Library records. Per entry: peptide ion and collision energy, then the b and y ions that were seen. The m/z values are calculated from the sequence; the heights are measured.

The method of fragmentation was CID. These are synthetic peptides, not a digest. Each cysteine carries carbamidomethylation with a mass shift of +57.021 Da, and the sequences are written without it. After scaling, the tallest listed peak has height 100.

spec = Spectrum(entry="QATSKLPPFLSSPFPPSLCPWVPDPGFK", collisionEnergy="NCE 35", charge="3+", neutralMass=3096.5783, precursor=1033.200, peak_mz=[351.203, 448.255, 516.278, 521.771, 542.313, 563.282, 601.787, 629.362, 660.335, 677.872, 726.414, 750.371, 751.406, 759.404, 798.898, 799.932, 872.432, 891.975, 920.958, 945.483, 948.517, 964.474, 970.536, 1007.990, 1042.536, 1064.532, 1083.620, 1138.066, 1170.098, 1170.652, 1186.593, 1202.566, 1219.632, 1235.119, 1257.684, 1268.159, 1291.661, 1315.650, 1325.672, 1354.737, 1355.709, 1374.199, 1402.682, 1449.749, 1476.244, 1485.267, 1499.735, 1501.805, 1596.788, 1598.858, 1743.856, 1840.909, 1896.027], intensity=[1, 61, 2, 3, 2, 1, 2, 9, 50, 2, 3, 2, 7, 6, 100, 34, 3, 3, 36, 3, 10, 11, 4, 8, 10, 2, 7, 3, 3, 12, 5, 21, 67, 28, 14, 4, 6, 4, 29, 1, 3, 1, 2, 5, 5, 9, 7, 27, 15, 6, 2, 3, 1], ann=["y3", "y4", "b5", "y9++", "b10++", "y5", "y10++", "b6", "y6", "b13++", "b7", "y13++", "b14++", "y7", "y14++", "b15++", "y15++", "b17++", "y16++", "y8", "b18++", "y17++", "b9", "y18++", "y9", "y19++", "b10", "y20++", "b21++", "b11", "y21++", "y10", "b22++", "y22++", "b12", "b23++", "y23++", "y11", "b24++", "b13", "y24++", "b25++", "y12", "y26++", "b27++", "y27++", "y13", "b14", "y14", "b15", "y15", "y16", "b18"])

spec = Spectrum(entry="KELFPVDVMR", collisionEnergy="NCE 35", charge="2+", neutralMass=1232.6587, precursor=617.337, peak_mz=[258.145, 306.159, 358.692, 371.229, 405.228, 432.226, 518.297, 520.255, 530.281, 553.289, 714.419, 716.376, 829.445, 863.444, 928.514, 976.528, 1059.554, 1105.571], intensity=[8, 1, 3, 7, 29, 2, 27, 4, 1, 2, 2, 100, 15, 35, 1, 41, 2, 36], ann=["b2", "y2", "y6++", "b3", "y3", "y7++", "b4", "y4", "b9++", "y9++", "b6", "y6", "b7", "y7", "b8", "y8", "b9", "y9"])

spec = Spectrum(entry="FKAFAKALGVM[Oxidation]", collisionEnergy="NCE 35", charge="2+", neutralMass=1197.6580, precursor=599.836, peak_mz=[265.122, 276.171, 322.143, 347.208, 353.202, 382.726, 426.736, 435.227, 439.268, 462.255, 467.779, 494.276, 506.264, 517.313, 526.302, 565.313, 634.359, 693.408, 705.396, 764.445, 852.465, 877.529, 923.502, 934.551, 1033.619, 1051.597], intensity=[3, 28, 5, 10, 4, 1, 2, 7, 5, 5, 4, 13, 8, 22, 17, 13, 13, 10, 22, 6, 33, 21, 100, 4, 27, 2], ann=["y2", "b2", "y3", "b3", "y7++", "b7++", "y8++", "y4", "b8++", "y9++", "b9++", "b4", "y5", "b10++", "y10++", "b5", "y6", "b6", "y7", "b7", "y8", "b8", "y9", "b9", "b10", "y10"])

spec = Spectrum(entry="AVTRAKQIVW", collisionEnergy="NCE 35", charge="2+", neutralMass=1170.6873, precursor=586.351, peak_mz=[171.113, 205.097, 272.160, 304.166, 314.200, 372.724, 378.230, 417.250, 428.262, 434.772, 484.306, 499.299, 501.298, 545.308, 550.832, 627.394, 673.403, 755.452, 868.536, 967.605, 1001.589], intensity=[1, 10, 3, 16, 1, 3, 3, 3, 29, 15, 100, 10, 6, 4, 3, 21, 3, 16, 29, 10, 1], ann=["b2", "y1", "b3", "y2", "b6++", "y6++", "b7++", "y3", "b4", "b8++", "b9++", "b5", "y8++", "y4", "y9++", "b6", "y5", "b7", "b8", "b9", "y8"])

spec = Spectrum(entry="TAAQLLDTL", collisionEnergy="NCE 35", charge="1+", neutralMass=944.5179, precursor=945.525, peak_mz=[372.188, 485.272, 574.345, 598.356, 702.403, 713.383, 773.440, 814.430], intensity=[3, 17, 8, 36, 8, 40, 8, 100], ann=["b4", "b5", "y5", "b6", "y6", "b7", "y7", "b8"])

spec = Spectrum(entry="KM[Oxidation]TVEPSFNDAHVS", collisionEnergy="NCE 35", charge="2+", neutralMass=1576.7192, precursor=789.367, peak_mz=[276.138, 342.177, 395.194, 413.214, 476.254, 528.241, 605.296, 642.284, 687.311, 725.319, 736.846, 876.385, 936.450, 973.437, 1050.492, 1102.480, 1165.519, 1201.548, 1236.557, 1302.596, 1449.631], intensity=[1, 3, 1, 7, 3, 1, 14, 3, 60, 9, 100, 2, 3, 47, 2, 12, 14, 3, 10, 7, 4], ann=["b2", "y3", "b7++", "y4", "b4", "y5", "b5", "y6", "b12++", "y13++", "b13++", "y8", "b8", "y9", "b9", "y10", "b10", "y11", "b11", "y12", "y13"])

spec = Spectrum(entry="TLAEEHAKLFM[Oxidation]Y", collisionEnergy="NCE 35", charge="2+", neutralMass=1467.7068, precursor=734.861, peak_mz=[215.139, 286.176, 329.117, 415.219, 463.234, 476.185, 497.272, 527.755, 544.261, 570.806, 589.269, 592.276, 627.795, 644.324, 681.320, 684.337, 717.364, 752.357, 788.401, 880.452, 925.460, 993.536, 1054.503, 1140.605, 1183.545, 1254.582], intensity=[12, 12, 55, 12, 11, 34, 5, 11, 12, 16, 21, 18, 100, 57, 57, 7, 75, 52, 64, 48, 79, 48, 34, 82, 16, 27], ann=["b2", "b3", "y2", "b4", "y7++", "y3", "b9++", "y8++", "b5", "b10++", "y4", "y9++", "y10++", "b11++", "b6", "y11++", "y5", "b7", "y6", "b8", "y7", "b9", "y8", "b10", "y9", "y10"])

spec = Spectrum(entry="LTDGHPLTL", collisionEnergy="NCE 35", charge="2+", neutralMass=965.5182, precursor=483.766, peak_mz=[215.139, 233.150, 330.166, 367.695, 387.187, 418.219, 427.224, 443.286, 524.246, 621.299, 637.367, 734.383, 752.394, 835.431, 853.441], intensity=[35, 20, 4, 3, 1, 37, 7, 36, 32, 3, 12, 36, 100, 30, 24], ann=["b2", "y2", "b3", "b7++", "b4", "b8++", "y8++", "y4", "b5", "b6", "y6", "b7", "y7", "b8", "y8"])

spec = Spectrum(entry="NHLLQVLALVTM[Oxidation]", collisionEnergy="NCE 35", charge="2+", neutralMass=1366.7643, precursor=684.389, peak_mz=[252.109, 267.101, 365.193, 366.169, 445.266, 478.277, 479.253, 501.808, 550.291, 551.343, 601.866, 606.336, 627.368, 663.375, 705.404, 762.443, 818.488, 889.525, 890.502, 1002.609, 1003.586, 1101.678, 1116.670, 1202.726, 1253.729], intensity=[2, 54, 2, 22, 2, 2, 30, 7, 18, 21, 27, 9, 23, 16, 10, 4, 20, 42, 16, 58, 22, 100, 2, 12, 1], ann=["b2", "y2", "b3", "y3", "b8++", "b4", "y4", "b9++", "y5", "b10++", "b11++", "b5", "y11++", "y6", "b6", "y7", "b7", "b8", "y8", "b9", "y9", "b10", "y10", "b11", "y11"])

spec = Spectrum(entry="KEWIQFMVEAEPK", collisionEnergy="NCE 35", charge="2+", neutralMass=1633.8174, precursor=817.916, peak_mz=[244.166, 258.145, 373.208, 444.224, 531.776, 539.766, 557.308, 573.288, 596.308, 672.356, 685.367, 689.347, 744.863, 753.869, 803.397, 832.435, 950.465, 963.476, 1062.544, 1078.524, 1191.608, 1262.624, 1377.687, 1391.666, 1488.719, 1506.730], intensity=[25, 7, 4, 35, 3, 7, 24, 27, 5, 23, 15, 6, 2, 5, 36, 9, 77, 15, 38, 87, 73, 20, 52, 100, 3, 36], ann=["y2", "b2", "y3", "b3", "b8++", "y9++", "b4", "y5", "y10++", "y6", "b5", "y11++", "b12++", "y12++", "y7", "b6", "y8", "b7", "b8", "y9", "y10", "b10", "y11", "b11", "b12", "y12"])

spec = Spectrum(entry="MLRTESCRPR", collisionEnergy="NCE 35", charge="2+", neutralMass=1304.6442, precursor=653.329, peak_mz=[272.172, 401.233, 517.747, 566.273, 587.809, 588.303, 631.323, 675.336, 905.426, 1034.487], intensity=[11, 11, 15, 19, 11, 7, 100, 15, 11, 7], ann=["y2", "b3", "b8++", "b9++", "y9++", "y4", "b5", "y5", "y7", "b8"])

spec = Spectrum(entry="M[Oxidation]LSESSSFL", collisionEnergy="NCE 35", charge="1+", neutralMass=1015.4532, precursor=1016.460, peak_mz=[348.159, 366.202, 453.234, 477.201, 540.266, 564.233, 651.265, 669.309, 738.297, 756.341, 869.425, 885.366], intensity=[3, 2, 2, 23, 8, 22, 30, 46, 32, 77, 31, 100], ann=["b3", "y3", "y4", "b4", "y5", "b5", "b6", "y6", "b7", "y7", "y8", "b8"])